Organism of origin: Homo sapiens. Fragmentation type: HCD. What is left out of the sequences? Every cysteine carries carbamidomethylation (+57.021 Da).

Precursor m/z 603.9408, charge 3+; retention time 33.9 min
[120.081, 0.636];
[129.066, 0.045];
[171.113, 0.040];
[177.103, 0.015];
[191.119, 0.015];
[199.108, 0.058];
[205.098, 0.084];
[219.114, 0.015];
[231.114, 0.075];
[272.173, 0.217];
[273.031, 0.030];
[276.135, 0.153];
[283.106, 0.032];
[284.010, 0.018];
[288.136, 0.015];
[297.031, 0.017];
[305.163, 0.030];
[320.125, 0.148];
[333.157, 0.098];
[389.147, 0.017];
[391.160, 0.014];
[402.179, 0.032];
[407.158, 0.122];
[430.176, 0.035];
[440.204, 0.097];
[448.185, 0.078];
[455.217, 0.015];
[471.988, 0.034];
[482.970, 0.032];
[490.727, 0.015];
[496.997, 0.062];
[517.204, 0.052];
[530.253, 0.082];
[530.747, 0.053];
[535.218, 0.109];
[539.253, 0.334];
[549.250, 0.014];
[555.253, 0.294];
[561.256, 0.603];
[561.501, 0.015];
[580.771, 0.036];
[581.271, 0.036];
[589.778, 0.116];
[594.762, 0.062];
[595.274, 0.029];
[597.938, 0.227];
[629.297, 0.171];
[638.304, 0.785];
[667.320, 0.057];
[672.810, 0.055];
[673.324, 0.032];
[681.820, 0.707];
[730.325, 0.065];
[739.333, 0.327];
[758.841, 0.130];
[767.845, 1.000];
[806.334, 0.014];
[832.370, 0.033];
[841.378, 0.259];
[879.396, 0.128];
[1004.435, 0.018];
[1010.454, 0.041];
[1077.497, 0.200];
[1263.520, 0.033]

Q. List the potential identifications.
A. {"GAFGDSPTPTPDHEEPR": "firm, 99%"}

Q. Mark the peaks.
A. 120.081 F immonium | 129.066 b2 | 171.113 int(PT-CO) | 177.103 int(FG-CO) | 191.119 int(AF-CO) | 199.108 int(PT) | 205.098 int(FG) | 219.114 int(AF) | 272.173 y2 | 276.135 b3 | 305.163 a4 | 320.125 int(FGD) | 333.157 b4 | 391.160 int(AFGD) | 407.158 int(FGDS) | 430.176 b5-H2O | 440.204 y7++ | 448.185 b5 | 490.727 y8++ | 517.204 b6-H2O | 535.218 b6 | 539.253 y9++ | 561.256 y15+++ | 580.771 y10-H2O++ | 581.271 y10-H2O++ isotope | 589.778 y10++ | 597.938 precursor-H2O+++ | 629.297 y11-H2O++ | 638.304 y11++ | 667.320 y5 | 672.810 y12-H2O++ | 681.820 y12++ | 730.325 y13-H2O++ | 739.333 y13++ | 758.841 y14-H2O++ | 767.845 y14++ | 832.370 y15-H2O++ | 841.378 y15++ | 879.396 y7 | 1010.454 b11-H2O | 1077.497 y9